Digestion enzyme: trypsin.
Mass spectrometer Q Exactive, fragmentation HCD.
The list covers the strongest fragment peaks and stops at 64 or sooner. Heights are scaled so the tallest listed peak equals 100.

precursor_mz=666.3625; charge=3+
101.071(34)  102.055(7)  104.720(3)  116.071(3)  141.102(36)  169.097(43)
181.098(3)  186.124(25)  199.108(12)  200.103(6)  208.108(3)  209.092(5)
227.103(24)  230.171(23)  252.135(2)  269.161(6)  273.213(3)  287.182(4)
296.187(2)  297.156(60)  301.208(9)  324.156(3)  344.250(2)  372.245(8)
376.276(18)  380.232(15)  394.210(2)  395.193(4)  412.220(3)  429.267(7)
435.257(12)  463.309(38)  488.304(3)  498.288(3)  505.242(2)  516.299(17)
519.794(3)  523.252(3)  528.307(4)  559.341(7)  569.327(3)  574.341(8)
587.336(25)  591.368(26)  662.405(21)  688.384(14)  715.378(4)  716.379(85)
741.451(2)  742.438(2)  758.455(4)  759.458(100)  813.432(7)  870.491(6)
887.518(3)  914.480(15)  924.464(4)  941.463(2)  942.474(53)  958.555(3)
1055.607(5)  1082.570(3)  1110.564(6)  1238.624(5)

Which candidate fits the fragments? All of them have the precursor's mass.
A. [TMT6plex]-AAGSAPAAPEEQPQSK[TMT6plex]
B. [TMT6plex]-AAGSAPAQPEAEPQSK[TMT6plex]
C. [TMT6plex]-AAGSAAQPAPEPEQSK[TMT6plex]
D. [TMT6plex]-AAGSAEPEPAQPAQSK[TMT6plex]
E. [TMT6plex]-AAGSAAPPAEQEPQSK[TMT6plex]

Answer: D ([TMT6plex]-AAGSAEPEPAQPAQSK[TMT6plex]). b and y ions matched to peaks: 10 for A, 10 for B, 10 for C, 21 for D and 10 for E.

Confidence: very high, 99%
What each peak is: {"101.07": "Q immonium", "102.06": "E immonium", "141.10": "PA-CO internal", "169.10": "PA internal", "199.11": "EP-CO internal", "200.10": "AQ internal", "209.09": "EP-H2O internal", "227.10": "EP internal", "230.17": "cleaved tag", "273.21": "a1", "287.18": "y3-H2O²⁺", "296.19": "y3²⁺", "297.16": "PAQ internal", "301.21": "b1", "324.16": "PEP internal", "344.25": "a2", "372.25": "b2", "376.28": "y1", "380.23": "y5²⁺", "394.21": "PAQP internal", "395.19": "PEPA internal", "429.27": "b3", "435.26": "y6-H2O²⁺", "463.31": "y2", "488.30": "a4", "498.29": "b4-H2O", "516.30": "b4", "519.79": "y8-NH3²⁺", "523.25": "PEPAQ internal", "528.31": "y8²⁺", "559.34": "a5", "569.33": "b5-H2O", "574.34": "y3-NH3", "587.34": "b5", "591.37": "y3", "662.41": "y4", "688.38": "a6", "716.38": "b6", "741.45": "y5-H2O", "742.44": "y5-NH3", "759.46": "y5", "813.43": "b7", "870.49": "y6-NH3", "887.52": "y6", "914.48": "a8", "924.46": "b8-H2O", "942.47": "b8", "958.56": "y7", "1055.61": "y8", "1082.57": "a10", "1110.56": "b10", "1238.62": "b11"}